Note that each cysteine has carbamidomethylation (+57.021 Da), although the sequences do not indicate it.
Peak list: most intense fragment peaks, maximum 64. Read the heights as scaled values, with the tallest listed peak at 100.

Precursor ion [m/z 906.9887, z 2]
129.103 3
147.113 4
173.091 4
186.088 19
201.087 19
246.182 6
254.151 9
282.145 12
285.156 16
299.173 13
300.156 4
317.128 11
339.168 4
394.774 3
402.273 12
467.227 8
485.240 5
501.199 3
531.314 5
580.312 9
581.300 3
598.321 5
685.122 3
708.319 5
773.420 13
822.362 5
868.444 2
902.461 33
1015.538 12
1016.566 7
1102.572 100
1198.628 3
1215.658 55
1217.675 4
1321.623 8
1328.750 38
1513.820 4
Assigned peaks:
129.103  y1-H2O
147.113  y1
173.091  a2
186.088  internal GQ
201.087  b2
246.182  y2
282.145  b3-H2O
285.156  internal VGQ
299.173  internal GQL
300.156  b3
339.168  b4-H2O
402.273  y4
467.227  b5-H2O
485.240  b5
501.199  internal ENQE
531.314  y5
580.312  b6-H2O
581.300  b6-NH3
598.321  b6
773.420  y7
902.461  y8
1015.538  y9
1102.572  y10
1198.628  y11-NH3
1215.658  y11
1328.750  y12
1513.820  y14
Candidates, best first: {"EAVGQLISIENQEGVVK": "99%"}
PTMs: none
Chemical formula: C78H133N21O28
Calculated monoisotopic mass: 1811.9629 Da
Explained intensity: 88%
Observed mass: 1811.963 Da
Order taken from the database: E1-A2, G4-Q5, N11-Q12, G14-V15

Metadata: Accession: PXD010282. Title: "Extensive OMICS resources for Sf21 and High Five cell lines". Organisms in this study: Spodoptera frugiperda and Trichoplusia ni. Sample details: strain: High Five; material: cells; extract: tryptic peptides, high pH reversed-phase prefractionated; method: MaxQuant Andromeda peak list, HCD FTMS. Protease used: trypsin. Processing: isotope clusters collapsed and converted to charge 1; other peaks left as measured.